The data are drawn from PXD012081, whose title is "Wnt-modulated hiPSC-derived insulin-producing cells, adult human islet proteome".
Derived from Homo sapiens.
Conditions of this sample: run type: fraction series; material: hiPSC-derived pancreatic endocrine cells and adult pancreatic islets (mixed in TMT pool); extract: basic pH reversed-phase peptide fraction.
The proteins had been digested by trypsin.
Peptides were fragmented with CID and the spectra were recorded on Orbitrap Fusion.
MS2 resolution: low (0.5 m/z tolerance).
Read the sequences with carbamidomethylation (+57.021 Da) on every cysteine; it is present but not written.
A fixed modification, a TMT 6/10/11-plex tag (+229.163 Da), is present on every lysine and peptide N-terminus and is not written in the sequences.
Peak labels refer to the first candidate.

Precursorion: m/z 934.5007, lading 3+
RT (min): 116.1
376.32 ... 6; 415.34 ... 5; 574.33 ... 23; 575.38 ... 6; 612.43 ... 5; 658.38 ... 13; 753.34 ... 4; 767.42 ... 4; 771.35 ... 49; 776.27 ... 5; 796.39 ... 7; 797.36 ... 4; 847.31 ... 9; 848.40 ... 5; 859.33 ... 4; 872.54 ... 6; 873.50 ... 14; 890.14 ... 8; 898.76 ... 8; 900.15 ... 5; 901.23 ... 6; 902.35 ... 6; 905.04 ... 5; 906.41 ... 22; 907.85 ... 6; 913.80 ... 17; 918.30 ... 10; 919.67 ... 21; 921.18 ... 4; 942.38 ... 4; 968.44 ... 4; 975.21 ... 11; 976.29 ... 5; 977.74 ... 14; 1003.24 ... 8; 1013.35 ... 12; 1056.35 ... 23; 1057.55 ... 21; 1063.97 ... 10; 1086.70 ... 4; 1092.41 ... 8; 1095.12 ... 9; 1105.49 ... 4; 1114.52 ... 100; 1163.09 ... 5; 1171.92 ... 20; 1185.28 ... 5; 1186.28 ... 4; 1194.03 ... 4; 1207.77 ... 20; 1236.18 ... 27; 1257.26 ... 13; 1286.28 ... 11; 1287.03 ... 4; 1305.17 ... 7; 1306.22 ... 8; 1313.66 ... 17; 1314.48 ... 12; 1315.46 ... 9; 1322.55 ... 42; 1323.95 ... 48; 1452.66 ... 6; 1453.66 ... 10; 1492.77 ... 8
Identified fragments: 574.33 = b4; 575.38 = b4 isotope; 776.27 = b6; 796.39 = y8; 797.36 = y8 isotope; 847.31 = b7; 848.40 = b7 isotope; 873.50 = b15++; 913.80 = y16++; 918.30 = b8; 975.21 = b9; 976.29 = b9 isotope; 977.74 = y18++; 1013.35 = y19++; 1056.35 = y10; 1063.97 = y20++; 1105.49 = y21-H2O++; 1114.52 = y21++; 1171.92 = y22++; 1185.28 = b11; 1186.28 = b11 isotope; 1207.77 = y23++ or b22++; 1236.18 = y24++; 1257.26 = b23++; 1305.17 = b24-H2O++
Proposed peptide: TGADTTAAGPLFQQ(deam)RPYPSPGAVLR
Assignment confidence: about even, 45%
Lower-ranked matches: TGADTTAAGPLFQ(deam)QRPYPSPGAVLR (about even, 40%)
The peaks do not settle the modification site.
Source protein: Polyglutamine-binding protein 1 (PQBP1, O60828)